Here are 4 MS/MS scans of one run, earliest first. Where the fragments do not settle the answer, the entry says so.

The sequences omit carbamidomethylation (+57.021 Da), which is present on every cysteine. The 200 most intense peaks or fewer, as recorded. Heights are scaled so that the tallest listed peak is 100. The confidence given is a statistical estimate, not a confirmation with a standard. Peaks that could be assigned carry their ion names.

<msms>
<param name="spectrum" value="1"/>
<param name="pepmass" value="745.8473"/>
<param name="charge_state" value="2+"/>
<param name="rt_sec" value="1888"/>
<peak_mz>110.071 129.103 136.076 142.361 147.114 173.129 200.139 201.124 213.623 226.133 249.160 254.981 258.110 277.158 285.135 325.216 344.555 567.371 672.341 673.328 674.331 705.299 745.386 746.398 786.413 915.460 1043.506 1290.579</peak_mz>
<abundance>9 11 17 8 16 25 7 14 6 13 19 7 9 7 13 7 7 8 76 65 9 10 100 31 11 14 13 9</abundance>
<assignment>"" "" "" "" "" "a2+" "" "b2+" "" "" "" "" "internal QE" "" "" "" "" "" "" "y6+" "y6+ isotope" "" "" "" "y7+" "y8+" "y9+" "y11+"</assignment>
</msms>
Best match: SISCQEIPGQ[+0.9840]QSR
Conf.: uncertain
Other contenders: SISCQEIPGQQ[+0.9840]SR (uncertain)
Too few site-determining ions to place the modification firmly.
Protein: Properdin (CFP, P27918)
Organism: Homo sapiens
Precursor neutral mass: 1489.680 Da

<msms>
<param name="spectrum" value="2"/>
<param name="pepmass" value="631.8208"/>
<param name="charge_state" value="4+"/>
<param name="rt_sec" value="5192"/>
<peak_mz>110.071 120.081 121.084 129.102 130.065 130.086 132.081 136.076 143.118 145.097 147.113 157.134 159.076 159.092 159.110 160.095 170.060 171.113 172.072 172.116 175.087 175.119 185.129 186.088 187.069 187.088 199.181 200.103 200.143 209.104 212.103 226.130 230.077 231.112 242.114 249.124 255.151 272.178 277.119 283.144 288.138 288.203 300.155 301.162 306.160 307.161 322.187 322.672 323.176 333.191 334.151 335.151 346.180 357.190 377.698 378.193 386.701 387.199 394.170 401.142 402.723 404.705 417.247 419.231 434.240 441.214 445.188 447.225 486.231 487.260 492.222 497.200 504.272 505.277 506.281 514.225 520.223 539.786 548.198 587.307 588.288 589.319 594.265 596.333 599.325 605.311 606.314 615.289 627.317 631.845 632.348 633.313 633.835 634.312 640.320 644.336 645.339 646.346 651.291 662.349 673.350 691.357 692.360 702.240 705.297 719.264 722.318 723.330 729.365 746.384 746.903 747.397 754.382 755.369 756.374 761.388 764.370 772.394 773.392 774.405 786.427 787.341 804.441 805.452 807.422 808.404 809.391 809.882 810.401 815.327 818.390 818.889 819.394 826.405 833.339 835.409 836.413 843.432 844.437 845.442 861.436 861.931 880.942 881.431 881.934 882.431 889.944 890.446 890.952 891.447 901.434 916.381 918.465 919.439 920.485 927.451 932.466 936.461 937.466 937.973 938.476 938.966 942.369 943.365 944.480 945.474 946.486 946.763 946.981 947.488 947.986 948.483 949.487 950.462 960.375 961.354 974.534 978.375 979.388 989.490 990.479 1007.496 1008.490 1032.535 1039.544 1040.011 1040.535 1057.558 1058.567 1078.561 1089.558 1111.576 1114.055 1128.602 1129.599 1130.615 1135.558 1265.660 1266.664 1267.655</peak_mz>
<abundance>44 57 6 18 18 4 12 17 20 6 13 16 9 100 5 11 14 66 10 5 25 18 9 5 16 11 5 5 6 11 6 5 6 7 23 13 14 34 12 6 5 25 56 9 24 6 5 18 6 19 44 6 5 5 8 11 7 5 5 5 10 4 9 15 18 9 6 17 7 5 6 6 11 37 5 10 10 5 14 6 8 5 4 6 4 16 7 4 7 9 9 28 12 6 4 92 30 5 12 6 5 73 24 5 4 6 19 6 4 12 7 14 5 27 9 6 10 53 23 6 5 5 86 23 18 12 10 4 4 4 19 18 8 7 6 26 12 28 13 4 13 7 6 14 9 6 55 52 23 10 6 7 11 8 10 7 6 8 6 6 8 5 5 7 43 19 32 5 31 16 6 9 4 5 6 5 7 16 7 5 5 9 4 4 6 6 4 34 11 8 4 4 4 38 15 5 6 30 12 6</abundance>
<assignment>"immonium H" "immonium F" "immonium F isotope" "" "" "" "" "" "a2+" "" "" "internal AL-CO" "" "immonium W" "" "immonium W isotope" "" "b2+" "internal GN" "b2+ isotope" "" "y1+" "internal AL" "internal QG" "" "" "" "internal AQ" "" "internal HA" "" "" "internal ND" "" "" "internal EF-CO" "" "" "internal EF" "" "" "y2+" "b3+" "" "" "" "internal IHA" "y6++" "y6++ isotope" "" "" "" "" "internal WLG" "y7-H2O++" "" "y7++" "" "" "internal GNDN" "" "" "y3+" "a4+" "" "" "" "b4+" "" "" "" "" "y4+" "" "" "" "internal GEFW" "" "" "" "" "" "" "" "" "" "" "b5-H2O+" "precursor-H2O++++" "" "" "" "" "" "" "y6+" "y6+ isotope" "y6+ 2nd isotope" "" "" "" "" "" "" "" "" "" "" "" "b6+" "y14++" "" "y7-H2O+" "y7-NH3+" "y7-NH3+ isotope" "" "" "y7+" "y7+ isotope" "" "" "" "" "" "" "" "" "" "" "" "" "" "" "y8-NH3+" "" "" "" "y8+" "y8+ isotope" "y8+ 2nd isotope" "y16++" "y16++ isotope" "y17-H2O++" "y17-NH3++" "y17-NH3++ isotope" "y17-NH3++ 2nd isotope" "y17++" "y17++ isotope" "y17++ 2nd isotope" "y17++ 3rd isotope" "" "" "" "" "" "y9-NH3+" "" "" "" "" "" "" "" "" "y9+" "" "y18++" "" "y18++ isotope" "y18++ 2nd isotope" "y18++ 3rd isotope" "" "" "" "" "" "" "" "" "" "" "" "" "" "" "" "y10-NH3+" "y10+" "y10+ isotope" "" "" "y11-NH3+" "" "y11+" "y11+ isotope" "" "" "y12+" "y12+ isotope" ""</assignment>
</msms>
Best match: LGEFWLGNDNIHALTAQGT[-18.0106]SELR
Conf.: favoured
Other contenders: LGEFWLGNDNIHALTAQGTS[-18.0106]ELR (outside chance)
Too few site-determining ions to place the modification firmly.
Protein: Ficolin-2 (FCN2, Q15485)
Organism: Homo sapiens
Precursor neutral mass: 2523.254 Da

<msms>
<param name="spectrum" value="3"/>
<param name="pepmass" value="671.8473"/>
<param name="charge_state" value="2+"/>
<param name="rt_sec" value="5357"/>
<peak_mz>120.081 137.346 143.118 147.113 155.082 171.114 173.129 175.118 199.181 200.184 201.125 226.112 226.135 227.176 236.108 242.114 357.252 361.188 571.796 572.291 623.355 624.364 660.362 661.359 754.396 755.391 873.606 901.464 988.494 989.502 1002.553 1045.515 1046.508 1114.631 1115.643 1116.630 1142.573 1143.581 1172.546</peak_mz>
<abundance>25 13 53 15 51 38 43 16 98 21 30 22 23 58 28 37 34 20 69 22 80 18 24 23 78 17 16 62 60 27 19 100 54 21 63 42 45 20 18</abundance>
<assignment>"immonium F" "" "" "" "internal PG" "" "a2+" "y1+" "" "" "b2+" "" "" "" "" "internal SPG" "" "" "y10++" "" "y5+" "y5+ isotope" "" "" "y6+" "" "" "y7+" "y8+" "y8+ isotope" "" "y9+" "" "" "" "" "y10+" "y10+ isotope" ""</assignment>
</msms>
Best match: LSPGSFMSITFR
Conf.: secure
Modifications: none
Elemental formula: C61H95N15O17S
Theoretical neutral mass: 1341.6751 Da
Mass error: +3.7 ppm
Protein: Mannan-binding lectin serine protease 1 (MASP1, P48740)
Organism: Homo sapiens
Precursor neutral mass: 1341.680 Da
Termini: one end was not made by the enzyme

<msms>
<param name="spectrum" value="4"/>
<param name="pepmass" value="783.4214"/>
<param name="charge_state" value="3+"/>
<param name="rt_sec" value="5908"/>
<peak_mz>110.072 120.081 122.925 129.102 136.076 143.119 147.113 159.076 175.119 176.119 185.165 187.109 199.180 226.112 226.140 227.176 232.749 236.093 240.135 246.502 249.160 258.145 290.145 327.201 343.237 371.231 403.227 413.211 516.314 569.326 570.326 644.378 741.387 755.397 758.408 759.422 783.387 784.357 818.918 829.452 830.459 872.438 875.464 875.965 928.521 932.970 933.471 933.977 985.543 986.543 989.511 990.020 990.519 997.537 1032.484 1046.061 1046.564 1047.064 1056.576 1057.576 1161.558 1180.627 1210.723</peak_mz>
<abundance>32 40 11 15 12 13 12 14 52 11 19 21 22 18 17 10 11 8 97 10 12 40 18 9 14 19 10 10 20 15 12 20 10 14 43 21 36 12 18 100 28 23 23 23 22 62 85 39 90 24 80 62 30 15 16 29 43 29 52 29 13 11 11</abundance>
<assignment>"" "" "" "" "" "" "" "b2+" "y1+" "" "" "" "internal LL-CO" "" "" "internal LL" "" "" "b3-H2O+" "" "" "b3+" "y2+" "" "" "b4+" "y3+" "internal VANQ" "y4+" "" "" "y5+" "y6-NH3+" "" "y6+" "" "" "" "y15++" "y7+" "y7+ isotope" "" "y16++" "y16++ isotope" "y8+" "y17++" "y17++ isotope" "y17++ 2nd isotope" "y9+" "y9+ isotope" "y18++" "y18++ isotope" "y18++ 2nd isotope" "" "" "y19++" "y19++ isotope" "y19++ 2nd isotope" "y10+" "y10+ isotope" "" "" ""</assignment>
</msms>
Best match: GTVLLDLQETSLAGVANQLLDR, carrying a sodium ion in place of a proton (+21.982 Da) at an undetermined site
Conf.: probable
Protein: Band 3 anion transport protein (SLC4A1, P02730)
Organism: Homo sapiens
Precursor neutral mass: 2347.242 Da

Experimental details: The sample analysed here came from Homo sapiens. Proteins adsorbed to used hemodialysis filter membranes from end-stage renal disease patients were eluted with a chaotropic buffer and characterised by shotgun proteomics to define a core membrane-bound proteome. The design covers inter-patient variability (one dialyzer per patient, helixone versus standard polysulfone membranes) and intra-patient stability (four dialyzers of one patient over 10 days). Conditions of this sample: material: hemodialysis membrane eluate; clinical group: end stage renal disease; treatment: hemodialysis; extract: chaotropic buffer elution; time: day 5; method: Orbitrap Exploris 480 with FAIMS. Digestion of the proteins employed trypsin. Fragmentation technique: HCD.